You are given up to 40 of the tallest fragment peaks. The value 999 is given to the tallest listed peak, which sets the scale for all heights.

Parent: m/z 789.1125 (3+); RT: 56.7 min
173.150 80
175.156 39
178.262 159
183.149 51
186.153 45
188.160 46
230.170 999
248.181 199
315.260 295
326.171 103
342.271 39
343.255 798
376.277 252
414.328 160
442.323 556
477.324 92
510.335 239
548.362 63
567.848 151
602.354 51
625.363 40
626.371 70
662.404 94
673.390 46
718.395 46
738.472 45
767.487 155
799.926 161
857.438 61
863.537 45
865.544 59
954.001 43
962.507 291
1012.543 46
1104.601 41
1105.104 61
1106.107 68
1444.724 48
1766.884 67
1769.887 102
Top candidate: (+229.16)-LVPLDYGEDDK(+229.16)NATK(+229.16)
Match probability: 99%
Elemental formula: C97[13C]12H176N21[15N]3O33 | Monoisotopic mass: 2364.3145 Da | Intensity explained: 77% | Stretches of unproven order: P3-L4, G7-E8
Fragment assignments:
173.150 80 ?
175.156 39 ?
178.262 159 ?
183.149 51 ?
186.153 45 ?
188.160 46 ?
230.170 999 tag ion
248.181 199 ?
315.260 295 a1
326.171 103 internal-PLD
342.271 39 ?
343.255 798 b1
376.277 252 y1
414.328 160 a2
442.323 556 b2
477.324 92 y2
510.335 239 y5++
548.362 63 y3
567.848 151 y6++
602.354 51 ?
625.363 40 y7++
626.371 70 ?
662.404 94 y4
673.390 46 ?
718.395 46 y9++
738.472 45 ?
767.487 155 b5
799.926 161 y10++
857.438 61 y11++
863.537 45 ?
865.544 59 ?
954.001 43 y13-NH3++
962.507 291 y13++
1012.543 46 ?
1104.601 41 ?
1105.104 61 ?
1106.107 68 ?
1444.724 48 ?
1766.884 67 ?
1769.887 102 ?

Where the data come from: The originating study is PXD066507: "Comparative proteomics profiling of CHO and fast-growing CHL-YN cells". The sample analysed here came from Cricetulus griseus. Experimental condition: tmt channels: CHO-K1-IgG cells, CHL-YN-IgG cells, lung tissue (triplicates); fraction: 12. Peptides were generated by digestion with trypsin. Mass spectrometer Orbitrap Fusion Lumos, fragmentation HCD.